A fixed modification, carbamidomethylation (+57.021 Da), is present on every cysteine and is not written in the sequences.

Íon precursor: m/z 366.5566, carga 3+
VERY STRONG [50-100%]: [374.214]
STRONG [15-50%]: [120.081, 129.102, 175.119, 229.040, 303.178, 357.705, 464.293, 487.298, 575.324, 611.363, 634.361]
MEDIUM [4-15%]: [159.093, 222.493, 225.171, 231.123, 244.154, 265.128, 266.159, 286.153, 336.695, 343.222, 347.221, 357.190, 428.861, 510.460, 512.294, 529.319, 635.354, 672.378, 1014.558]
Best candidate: KHVVFIAQR
Estimated confidence: near certain
Modifications: none; Chemical formula: C51H84N16O11; Monoisotopic mass: 1096.6505 Da; Precursor mass error: -2.3 ppm; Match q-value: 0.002; Specificity: one end was not made by the enzyme; Residues the ladder does not order: K1-H2
Fragment ions: 175.119 y1 | 303.178 y2 | 374.214 y3 | 487.298 y4 | 244.154 y4^2+ | 634.361 y5 | 266.159 b2 | 464.293 b4 | 611.363 b5 | 286.153 y2-NH3 | 357.190 y3-NH3 | 347.221 b3-H2O | 120.081 imm F

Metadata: The sample is from Homo sapiens. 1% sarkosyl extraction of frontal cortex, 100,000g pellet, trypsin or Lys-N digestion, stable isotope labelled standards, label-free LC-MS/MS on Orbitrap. Experimental condition: material: frontal cortex; clinical group: Alzheimer's disease. Cleaved with Lys-N. How were the spectra acquired? On Orbitrap Eclipse, using HCD.